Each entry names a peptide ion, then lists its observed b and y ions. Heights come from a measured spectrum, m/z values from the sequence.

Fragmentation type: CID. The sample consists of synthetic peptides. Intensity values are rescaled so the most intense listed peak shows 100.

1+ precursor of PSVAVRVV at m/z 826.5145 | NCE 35
284.160 6 b3
355.198 20 b4
373.256 5 y3
454.266 14 b5
472.324 4 y4
543.361 4 y5
610.367 100 b6
642.430 6 y6
709.436 37 b7
729.462 4 y7

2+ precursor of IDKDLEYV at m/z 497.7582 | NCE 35
229.118 24 b2
236.624 2 b4++
281.150 81 y2
293.166 3 b5++
357.213 5 b3
357.687 5 b6++
383.703 6 y6++
410.192 11 y3
439.219 89 b7++
441.216 5 y7++
472.240 7 b4
523.276 2 y4
585.324 24 b5
638.303 4 y5
714.367 100 b6
766.398 55 y6
877.430 96 b7
881.425 28 y7

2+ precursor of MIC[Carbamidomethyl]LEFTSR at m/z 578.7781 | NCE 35
175.119 2 y1
245.132 18 b2
262.151 8 y2
363.199 12 y3
376.701 2 y6++
405.162 31 b3
456.716 61 y7++
510.267 30 y4
513.258 9 y8++
518.247 13 b4
639.310 36 y5
647.289 16 b5
752.394 41 y6
794.358 7 b6
895.405 8 b7
912.424 100 y7
982.437 3 b8
1025.508 4 y8

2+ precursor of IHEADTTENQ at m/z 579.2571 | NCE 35
251.150 4 b2
261.119 27 y2
283.632 2 b5++
380.193 4 b3
390.162 13 y3
449.201 6 b8++
451.230 11 b4
491.210 20 y4
506.223 34 b9++
522.715 5 y9++
566.257 19 b5
592.257 7 y5
667.305 29 b6
707.284 7 y6
768.352 29 b7
778.321 2 y7
897.395 100 b8
907.364 3 y8
1011.438 78 b9